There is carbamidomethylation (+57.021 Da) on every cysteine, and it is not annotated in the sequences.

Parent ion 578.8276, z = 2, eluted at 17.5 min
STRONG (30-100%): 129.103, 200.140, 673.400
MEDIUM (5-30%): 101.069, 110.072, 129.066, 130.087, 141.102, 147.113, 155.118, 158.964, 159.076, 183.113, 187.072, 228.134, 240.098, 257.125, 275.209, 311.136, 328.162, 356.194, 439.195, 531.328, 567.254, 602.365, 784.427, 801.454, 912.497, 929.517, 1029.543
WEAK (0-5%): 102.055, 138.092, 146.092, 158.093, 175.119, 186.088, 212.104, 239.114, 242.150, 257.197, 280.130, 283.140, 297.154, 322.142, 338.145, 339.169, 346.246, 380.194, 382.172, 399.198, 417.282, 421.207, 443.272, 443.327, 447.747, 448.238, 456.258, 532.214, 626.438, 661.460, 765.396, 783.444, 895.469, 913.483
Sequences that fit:
* NLQQAANAAKK (prob. 99%)
Molecular formula: C48H85N17O16 | Theoretical neutral mass: 1155.6360 Da | Error: +4.0 ppm | Explained intensity: 63% | From protein: Oxaloacetate decarboxylase alpha chain (oadA, A0A0B7GW12) | Location: 124-134
Assigned peaks: 147.113 (y1), 275.209 (y2), 346.246 (y3), 417.282 (y4), 531.328 (y5), 602.365 (y6), 673.400 (y7), 801.454 (y8), 929.517 (y9), 228.134 (b2), 356.194 (b3), 129.103 (y1-H2O), 130.087 (y1-NH3), 257.197 (y2-H2O), 784.427 (y8-NH3), 912.497 (y9-NH3), 339.169 (b3-NH3), 200.140 (a2), 158.093 (int. AN-CO), 186.088 (int. AN), 242.150 (int. LQ), 257.125 (int. QQ), 328.162 (int. QQA), 399.198 (int. QQAA)

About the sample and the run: Proteins were digested with trypsin. Tandem mass spectra were obtained on Q Exactive.